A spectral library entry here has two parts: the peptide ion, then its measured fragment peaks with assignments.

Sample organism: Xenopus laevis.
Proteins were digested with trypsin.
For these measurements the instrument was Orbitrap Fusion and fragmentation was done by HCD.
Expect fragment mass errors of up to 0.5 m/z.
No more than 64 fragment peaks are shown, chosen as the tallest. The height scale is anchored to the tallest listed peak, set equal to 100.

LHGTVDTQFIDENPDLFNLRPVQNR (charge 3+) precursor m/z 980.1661
BEGIN PEAKS
• peak_mz 129.07 ab 4
• peak_mz 166.06 ab 16
• peak_mz 175.20 ab 4 annotation y1
• peak_mz 195.09 ab 4
• peak_mz 223.14 ab 14 annotation a2
• peak_mz 224.17 ab 4
• peak_mz 234.18 ab 12
• peak_mz 235.16 ab 3
• peak_mz 251.14 ab 43 annotation b2
• peak_mz 252.17 ab 5
• peak_mz 308.21 ab 7 annotation b3
• peak_mz 314.19 ab 3
• peak_mz 374.06 ab 3
• peak_mz 392.23 ab 4
• peak_mz 409.23 ab 6 annotation b4
• peak_mz 410.15 ab 3
• peak_mz 490.29 ab 5
• peak_mz 508.29 ab 6 annotation b5
• peak_mz 613.40 ab 8 annotation y5
• peak_mz 623.32 ab 4 annotation b6
• peak_mz 628.70 ab 14
• peak_mz 629.44 ab 21
• peak_mz 634.26 ab 6
• peak_mz 704.46 ab 13
• peak_mz 734.92 ab 6 annotation y12(2+)
• peak_mz 747.74 ab 4
• peak_mz 763.68 ab 9
• peak_mz 792.10 ab 14 annotation y13(2+)
• peak_mz 794.91 ab 4
• peak_mz 847.53 ab 5 annotation y14-H2O(2+)
• peak_mz 854.70 ab 7
• peak_mz 856.69 ab 33 annotation y14(2+)
• peak_mz 857.32 ab 6
• peak_mz 859.31 ab 7
• peak_mz 860.55 ab 6
• peak_mz 936.92 ab 23
• peak_mz 942.88 ab 65 annotation y24(3+)
• peak_mz 962.80 ab 17
• peak_mz 968.98 ab 57
• peak_mz 974.52 ab 27 annotation prec-H2O(3+)
• peak_mz 1044.42 ab 18 annotation y17(2+)
• peak_mz 1045.19 ab 6
• peak_mz 1046.25 ab 4
• peak_mz 1053.72 ab 5
• peak_mz 1062.56 ab 6
• peak_mz 1099.75 ab 9
• peak_mz 1108.72 ab 15
• peak_mz 1112.48 ab 6 annotation b10
• peak_mz 1144.71 ab 12
• peak_mz 1145.44 ab 7
• peak_mz 1159.06 ab 45 annotation y19(2+)
• peak_mz 1198.63 ab 5
• peak_mz 1207.87 ab 10
• peak_mz 1216.36 ab 34 annotation y20(2+)
• peak_mz 1217.15 ab 14
• peak_mz 1256.77 ab 10 annotation y10
• peak_mz 1266.27 ab 22
• peak_mz 1290.47 ab 7
• peak_mz 1316.66 ab 23
• peak_mz 1335.98 ab 8 annotation y23-H2O(2+) or y23-NH3(2+)
• peak_mz 1336.72 ab 13
• peak_mz 1345.01 ab 100 annotation y23(2+)
• peak_mz 1345.69 ab 53
• peak_mz 1346.79 ab 9
END PEAKS
Reliability: 0.99

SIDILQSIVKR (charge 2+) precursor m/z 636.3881
BEGIN PEAKS
• peak_mz 129.05 ab 17
• peak_mz 136.10 ab 12
• peak_mz 171.14 ab 12
• peak_mz 173.09 ab 100 annotation a2
• peak_mz 175.16 ab 31 annotation y1
• peak_mz 199.23 ab 11
• peak_mz 200.23 ab 8
• peak_mz 201.08 ab 59 annotation b2
• peak_mz 215.17 ab 8
• peak_mz 227.16 ab 6
• peak_mz 229.05 ab 15
• peak_mz 242.15 ab 8
• peak_mz 303.21 ab 15 annotation y2
• peak_mz 316.06 ab 88 annotation b3
• peak_mz 317.08 ab 15
• peak_mz 342.15 ab 11
• peak_mz 357.27 ab 9
• peak_mz 365.94 ab 8 annotation y6(2+)
• peak_mz 401.22 ab 25 annotation a4
• peak_mz 402.31 ab 18
• peak_mz 422.32 ab 12 annotation y7(2+)
• peak_mz 429.17 ab 30 annotation b4
• peak_mz 430.06 ab 8 annotation b4+i
• peak_mz 478.61 ab 10
• peak_mz 514.56 ab 9
• peak_mz 515.33 ab 9 annotation y4
• peak_mz 527.38 ab 5 annotation y9-H2O(2+)
• peak_mz 536.43 ab 38 annotation y9(2+)
• peak_mz 542.30 ab 12 annotation b5
• peak_mz 548.59 ab 7
• peak_mz 602.29 ab 42 annotation y5
• peak_mz 603.40 ab 19 annotation y5+i
• peak_mz 628.00 ab 14
• peak_mz 698.61 ab 18
• peak_mz 709.87 ab 9
• peak_mz 713.41 ab 10 annotation y6-NH3
• peak_mz 730.41 ab 72 annotation y6
• peak_mz 731.40 ab 34 annotation y6+i
• peak_mz 734.00 ab 12
• peak_mz 790.50 ab 9
• peak_mz 826.44 ab 9 annotation y7-NH3
• peak_mz 843.49 ab 74 annotation y7
• peak_mz 844.48 ab 43 annotation y7+i
• peak_mz 845.64 ab 9
• peak_mz 854.68 ab 11
• peak_mz 855.61 ab 10
• peak_mz 909.58 ab 4
• peak_mz 956.56 ab 23 annotation y8
• peak_mz 957.46 ab 11 annotation y8+i
• peak_mz 970.61 ab 3
• peak_mz 984.99 ab 3
• peak_mz 994.18 ab 4
• peak_mz 1027.50 ab 5
• peak_mz 1054.51 ab 9 annotation y9-NH3
• peak_mz 1071.58 ab 60 annotation y9
• peak_mz 1072.56 ab 54
• peak_mz 1073.36 ab 7
• peak_mz 1098.74 ab 4
• peak_mz 1114.51 ab 2
• peak_mz 1124.64 ab 2
• peak_mz 1137.80 ab 2
• peak_mz 1194.62 ab 3
• peak_mz 1228.01 ab 1
• peak_mz 1266.97 ab 2
END PEAKS
Reliability: 0.99